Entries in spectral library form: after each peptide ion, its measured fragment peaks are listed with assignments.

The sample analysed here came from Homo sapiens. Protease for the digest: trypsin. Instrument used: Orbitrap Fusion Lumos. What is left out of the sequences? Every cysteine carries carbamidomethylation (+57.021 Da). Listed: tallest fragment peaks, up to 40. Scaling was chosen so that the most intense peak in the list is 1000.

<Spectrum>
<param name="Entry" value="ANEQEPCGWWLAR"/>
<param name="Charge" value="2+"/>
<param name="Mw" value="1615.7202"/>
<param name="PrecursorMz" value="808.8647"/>
<mz_array>169.060 175.118 178.194 186.087 201.123 212.103 240.096 244.094 246.156 258.107 267.109 299.209 315.128 316.149 322.188 369.258 377.152 395.166 411.188 426.163 450.331 508.247 545.317 550.297 573.335 621.841 652.363 670.377 694.309 737.465 775.374 788.422 814.401 878.410 948.494 1045.501 1174.547 1302.594 1303.948 1304.581</mz_array>
<intensity_array>58 67 183 103 43 73 102 53 74 74 47 43 97 65 56 61 44 71 75 46 46 65 90 77 43 48 51 363 51 45 43 106 87 73 140 1000 205 71 43 55</intensity_array>
<annotation>"b2-NH3" "y1" "" "b2" "" "" "EQ-H2O internal" "NE internal" "y2" "EQ internal" "" "" "b3" "" "" "" "" "" "" "b4-NH3" "" "" "y4" "" "" "" "" "" "" "" "" "y6" "" "" "" "y8" "y9" "y10" "" ""</annotation>
</Spectrum>
Confidence: secure, 99%

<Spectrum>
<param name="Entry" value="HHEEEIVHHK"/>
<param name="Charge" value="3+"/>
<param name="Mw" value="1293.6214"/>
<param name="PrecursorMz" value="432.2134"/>
<mz_array>129.102 130.086 147.112 156.076 202.110 208.953 210.950 237.133 247.130 253.111 258.099 260.653 266.161 267.109 275.125 284.172 308.627 317.634 320.919 322.621 322.914 331.630 362.025 374.193 386.156 396.153 403.221 404.168 421.230 520.300 525.193 533.210 579.291 633.379 662.253 737.344 747.344 775.335 776.329 874.405</mz_array>
<intensity_array>174 121 135 203 99 411 519 95 170 125 306 82 408 287 1000 652 69 104 118 73 97 243 95 172 204 83 129 118 436 327 115 310 67 135 829 137 98 278 89 229</intensity_array>
<annotation>"y1-H2O" "y1-NH3" "y1" "" "" "" "" "VH internal" "a2" "" "" "y4++" "y2-H2O" "b4++" "b2" "y2" "" "" "" "b5-H2O++" "" "b5++" "" "VHH internal" "b3-H2O" "HEE internal" "y3-H2O" "b3" "y3" "y4" "HEEE internal" "b4" "y9++" "y5" "b5" "" "a6" "b6" "" "b7"</annotation>
</Spectrum>
Confidence: secure, 99%

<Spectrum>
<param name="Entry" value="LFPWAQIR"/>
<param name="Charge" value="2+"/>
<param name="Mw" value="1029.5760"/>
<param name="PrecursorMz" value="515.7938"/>
<mz_array>110.071 120.080 125.070 129.102 143.117 147.112 159.091 171.112 175.118 181.096 185.164 187.143 209.091 215.138 218.149 233.164 245.186 254.150 256.144 261.159 272.160 284.138 288.203 289.189 339.241 346.233 351.203 367.234 385.243 385.719 416.259 459.249 487.298 549.342 550.340 650.388 651.389 673.378 770.429 821.500</mz_array>
<intensity_array>47 304 70 58 318 59 56 63 105 48 49 64 118 144 66 409 84 174 195 90 266 162 96 73 67 51 73 167 50 947 57 50 514 40 55 123 288 558 1000 74</intensity_array>
<annotation>"" "imm(F)" "" "" "" "" "imm(W)" "" "y1" "" "" "" "" "" "" "a2" "" "" "PW-CO internal" "b2" "" "PW internal" "y2" "" "" "" "" "" "" "y6++" "y3" "y7++" "y4" "" "" "" "" "y5" "y6" ""</annotation>
</Spectrum>
Confidence: secure, 99%

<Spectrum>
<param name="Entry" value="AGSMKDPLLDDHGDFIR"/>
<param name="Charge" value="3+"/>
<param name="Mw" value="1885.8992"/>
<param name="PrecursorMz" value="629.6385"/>
<mz_array>171.113 175.118 178.214 216.097 233.164 301.187 318.179 372.692 409.218 430.203 435.270 470.779 507.281 544.265 590.262 600.802 603.282 607.322 649.327 675.365 676.377 690.389 706.844 707.342 744.380 750.351 770.884 788.449 789.457 800.387 829.515 870.471 913.416 940.543 973.531 974.513 984.454 1081.507 1087.516 1298.635</mz_array>
<intensity_array>274 613 312 408 333 323 278 421 260 527 477 267 312 271 485 275 387 1000 938 540 362 560 340 347 683 484 265 370 932 380 262 686 564 507 874 575 512 600 429 265</intensity_array>
<annotation>"" "y1" "" "b3" "" "" "" "y6++" "" "y7++" "y3" "" "" "y9++" "b6" "y10++" "" "y5" "y11++" "" "" "" "y12++" "y12++ isotope" "y6" "" "y13++" "" "" "b8" "" "" "" "" "" "" "" "" "y9" ""</annotation>
</Spectrum>
Confidence: secure, 99%